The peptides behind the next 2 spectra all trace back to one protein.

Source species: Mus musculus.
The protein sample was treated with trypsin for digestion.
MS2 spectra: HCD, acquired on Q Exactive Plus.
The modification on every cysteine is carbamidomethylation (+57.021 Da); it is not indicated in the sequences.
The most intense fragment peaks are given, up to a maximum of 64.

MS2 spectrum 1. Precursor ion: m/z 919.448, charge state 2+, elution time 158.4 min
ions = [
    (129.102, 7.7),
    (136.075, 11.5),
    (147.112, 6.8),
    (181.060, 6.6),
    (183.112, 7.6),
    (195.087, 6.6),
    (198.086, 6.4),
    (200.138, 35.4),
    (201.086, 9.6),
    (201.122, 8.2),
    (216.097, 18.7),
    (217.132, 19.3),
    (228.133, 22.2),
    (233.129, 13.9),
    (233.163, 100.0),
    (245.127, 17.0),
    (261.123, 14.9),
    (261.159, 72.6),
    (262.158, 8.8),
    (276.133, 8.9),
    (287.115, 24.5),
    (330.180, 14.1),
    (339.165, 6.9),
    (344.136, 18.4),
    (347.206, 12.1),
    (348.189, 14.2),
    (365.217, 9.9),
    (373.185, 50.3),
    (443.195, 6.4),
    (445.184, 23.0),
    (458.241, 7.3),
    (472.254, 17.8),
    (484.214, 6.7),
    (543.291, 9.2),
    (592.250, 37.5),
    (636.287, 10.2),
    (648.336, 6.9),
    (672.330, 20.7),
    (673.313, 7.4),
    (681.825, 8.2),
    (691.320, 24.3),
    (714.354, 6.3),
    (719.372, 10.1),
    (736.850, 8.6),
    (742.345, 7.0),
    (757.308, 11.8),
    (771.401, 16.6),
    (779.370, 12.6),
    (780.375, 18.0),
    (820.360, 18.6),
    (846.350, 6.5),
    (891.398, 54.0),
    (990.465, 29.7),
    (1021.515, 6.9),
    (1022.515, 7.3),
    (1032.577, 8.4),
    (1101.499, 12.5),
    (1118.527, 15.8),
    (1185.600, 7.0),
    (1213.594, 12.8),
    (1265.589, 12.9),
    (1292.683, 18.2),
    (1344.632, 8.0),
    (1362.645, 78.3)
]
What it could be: {"FLSQPFQVAEVFTGHM": "very strong"}
Peaks accounted for:
m/z 233.163: a2
m/z 1362.645: y12
m/z 261.159: b2
m/z 891.398: y8
m/z 373.185: int(QPF)
m/z 592.250: y5
m/z 200.138: int(QV-CO)
m/z 990.465: y9
m/z 287.115: y2
m/z 691.320: y6
m/z 445.184: y4
m/z 228.133: int(QV)
m/z 672.330: int(PFQVAE)
m/z 217.132: int(PF-CO)
m/z 216.097: int(SQ)
m/z 820.360: y7
m/z 344.136: y3
m/z 472.254: int(PFQV)
m/z 245.127: int(PF)
m/z 1118.527: y10
m/z 348.189: b3
m/z 330.180: b3-H2O
m/z 1265.589: y11
m/z 1101.499: y10-NH3
m/z 201.086: int(AE)
m/z 543.291: int(PFQVA)
m/z 276.133: int(FQ)
m/z 736.850: y13-H2O^2
m/z 201.122: int(LS)
m/z 681.825: y12^2
m/z 1344.632: y12-H2O
m/z 183.112: int(LS-H2O)
m/z 673.313: y6-H2O
m/z 458.241: b4-H2O
m/z 195.087: int(GH)
m/z 198.086: int(SQ-H2O)

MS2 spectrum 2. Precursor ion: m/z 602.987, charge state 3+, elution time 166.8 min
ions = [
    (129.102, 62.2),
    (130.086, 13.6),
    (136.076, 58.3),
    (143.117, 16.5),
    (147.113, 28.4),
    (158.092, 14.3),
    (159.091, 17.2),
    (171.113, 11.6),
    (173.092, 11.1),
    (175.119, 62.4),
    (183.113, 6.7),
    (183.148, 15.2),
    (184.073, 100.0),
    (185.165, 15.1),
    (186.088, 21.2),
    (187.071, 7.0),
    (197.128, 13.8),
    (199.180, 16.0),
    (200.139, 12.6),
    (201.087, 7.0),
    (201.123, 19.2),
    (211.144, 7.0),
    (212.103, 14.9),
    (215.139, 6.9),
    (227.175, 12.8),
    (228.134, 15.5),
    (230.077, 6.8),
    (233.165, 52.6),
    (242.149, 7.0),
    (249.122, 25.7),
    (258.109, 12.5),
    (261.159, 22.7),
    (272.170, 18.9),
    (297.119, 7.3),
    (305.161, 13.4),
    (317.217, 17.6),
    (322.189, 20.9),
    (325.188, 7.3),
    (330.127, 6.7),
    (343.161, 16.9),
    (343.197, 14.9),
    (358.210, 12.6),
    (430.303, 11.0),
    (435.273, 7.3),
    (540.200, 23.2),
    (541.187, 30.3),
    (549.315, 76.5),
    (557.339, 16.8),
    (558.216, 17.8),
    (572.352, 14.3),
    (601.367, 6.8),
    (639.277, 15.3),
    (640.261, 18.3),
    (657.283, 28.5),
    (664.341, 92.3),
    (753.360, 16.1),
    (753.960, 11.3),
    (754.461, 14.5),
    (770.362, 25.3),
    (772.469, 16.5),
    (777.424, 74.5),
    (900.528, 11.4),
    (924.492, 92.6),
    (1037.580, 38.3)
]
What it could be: {"QEGQDVLLFIDNIFR": "very strong"}
Peaks accounted for:
m/z 924.492: y7
m/z 664.341: y5
m/z 549.315: y4
m/z 777.424: y6
m/z 175.119: y1
m/z 233.165: int(LF-CO)
m/z 1037.580: y8
m/z 541.187: b5-NH3
m/z 657.283: b6
m/z 770.362: b7
m/z 540.200: b5-H2O
m/z 261.159: int(LF)
m/z 186.088: int(GQ)
m/z 322.189: y2
m/z 640.261: b6-NH3
m/z 558.216: b5
m/z 343.161: int(QDV)
m/z 199.180: int(LL-CO)
m/z 228.134: int(NI)
m/z 639.277: b6-H2O
m/z 158.092: y1-NH3
m/z 305.161: y2-NH3
m/z 227.175: int(LL)
m/z 200.139: int(NI-CO)
m/z 258.109: b2
m/z 435.273: y3
m/z 297.119: b3-H2O
m/z 187.071: int(EG)
m/z 230.077: int(DN)

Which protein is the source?
ATP synthase F(1) complex catalytic subunit beta, mitochondrial (Atp5f1b, P56480).

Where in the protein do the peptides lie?
QEGQDVLLFIDNIFR (296-310), FLSQPFQVAEVFTGHM (463-478).

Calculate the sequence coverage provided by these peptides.
Covered: 31 of 529 residues = 6%.